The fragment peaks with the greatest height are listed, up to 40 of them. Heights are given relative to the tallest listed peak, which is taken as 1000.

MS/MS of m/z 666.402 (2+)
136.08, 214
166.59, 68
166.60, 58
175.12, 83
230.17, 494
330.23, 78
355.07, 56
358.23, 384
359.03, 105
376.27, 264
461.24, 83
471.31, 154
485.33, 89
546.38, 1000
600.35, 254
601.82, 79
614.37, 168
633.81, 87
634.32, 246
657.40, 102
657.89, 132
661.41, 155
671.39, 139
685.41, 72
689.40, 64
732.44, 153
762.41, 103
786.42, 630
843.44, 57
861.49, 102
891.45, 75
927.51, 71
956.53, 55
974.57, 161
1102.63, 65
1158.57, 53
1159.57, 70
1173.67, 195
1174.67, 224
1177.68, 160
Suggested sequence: [TMT6plex]-QLEAN[Deamidated]GLK[TMT6plex]
Conf.: very strong
Modified residues: a TMT 6/10/11-plex tag on the N-terminus, deamidation on N5 and a TMT 6/10/11-plex tag on K8; Chemical formula: C53[13C]8H104N12[15N]2O18; Calculated mass: 1330.7862 Da; Intensity explained: 63%; Cleavages seen: 7 of 7; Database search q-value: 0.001; From protein: Lon protease (lon, A0ABX6NC79); Taxon: Oceanidesulfovibrio marinus; Residues the ladder does not order: none
Marked peaks:
  376.27 y1
  546.38 y3
  661.41 y4
  732.44 y5
  861.49 y6
  974.57 y7
  358.23 b1
  471.31 b2
  600.35 b3
  671.39 b4
  786.42 b5
  843.44 b6
  956.53 b7
  330.23 a1
  657.40 prec-H2O^2+
  657.89 prec-NH3^2+
  230.17 intact tag

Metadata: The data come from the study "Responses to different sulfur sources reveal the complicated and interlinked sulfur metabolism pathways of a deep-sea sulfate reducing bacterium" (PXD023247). Taxonomy: Oceanidesulfovibrio marinus. Sample details: run type: fraction series; strain: CS1; material: cells. Proteolysis was carried out with trypsin. How were the spectra acquired? On Q Exactive Plus, using HCD.